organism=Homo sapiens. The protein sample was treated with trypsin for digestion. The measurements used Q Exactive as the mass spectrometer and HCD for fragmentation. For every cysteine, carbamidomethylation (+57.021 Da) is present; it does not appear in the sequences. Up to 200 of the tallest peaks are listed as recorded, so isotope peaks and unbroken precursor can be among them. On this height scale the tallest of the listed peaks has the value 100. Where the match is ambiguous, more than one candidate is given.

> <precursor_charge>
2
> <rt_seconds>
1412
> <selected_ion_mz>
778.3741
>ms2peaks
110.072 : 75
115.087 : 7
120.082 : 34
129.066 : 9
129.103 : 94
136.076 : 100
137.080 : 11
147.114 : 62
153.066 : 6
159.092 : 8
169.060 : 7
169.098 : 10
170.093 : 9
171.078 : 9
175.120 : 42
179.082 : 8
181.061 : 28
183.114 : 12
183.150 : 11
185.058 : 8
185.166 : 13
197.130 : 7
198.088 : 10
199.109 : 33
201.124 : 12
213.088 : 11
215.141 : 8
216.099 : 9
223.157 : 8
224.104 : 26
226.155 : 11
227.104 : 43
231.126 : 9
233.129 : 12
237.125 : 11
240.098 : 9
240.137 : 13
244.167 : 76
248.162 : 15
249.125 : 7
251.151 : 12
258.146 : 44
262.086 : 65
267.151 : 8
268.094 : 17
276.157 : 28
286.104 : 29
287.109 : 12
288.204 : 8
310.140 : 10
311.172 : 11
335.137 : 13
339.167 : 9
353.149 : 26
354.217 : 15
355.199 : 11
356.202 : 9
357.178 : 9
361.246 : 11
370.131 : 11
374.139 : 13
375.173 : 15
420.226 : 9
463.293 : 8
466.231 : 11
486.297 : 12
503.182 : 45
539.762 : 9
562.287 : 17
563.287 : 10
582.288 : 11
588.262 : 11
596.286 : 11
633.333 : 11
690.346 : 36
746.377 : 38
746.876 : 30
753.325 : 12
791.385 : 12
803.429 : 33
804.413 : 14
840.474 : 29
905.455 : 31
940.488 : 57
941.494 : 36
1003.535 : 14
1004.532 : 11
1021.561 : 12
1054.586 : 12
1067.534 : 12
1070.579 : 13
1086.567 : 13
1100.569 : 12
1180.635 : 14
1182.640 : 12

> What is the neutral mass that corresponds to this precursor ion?
1554.734 Da, from (m/z − 1.00728) × 2.

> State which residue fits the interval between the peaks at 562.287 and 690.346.
Difference 128.059, in line with glutamine (Q) (residue mass 128.059).

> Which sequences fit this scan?
PEM(ox)EIHLQTNAEK
Est. probability: 99%
Could also be: nothing close

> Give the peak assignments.
110.072  imm. H
129.103  y(1)-H2O
147.114  y(1)
199.109  a(2)
227.104  b(2)
258.146  y(2)-H2O
276.157  y(2)
310.140  b(3)-CH4SO
374.139  b(3)
503.182  b(4)
562.287  y(5)
563.287  y(5) isotope
596.286  b(10)-H2O++
690.346  y(6)
746.377  p-CH4SO++
746.876  p-CH4SO++ isotope
753.325  b(6)
803.429  y(7)
940.488  y(8)
941.494  y(8) isotope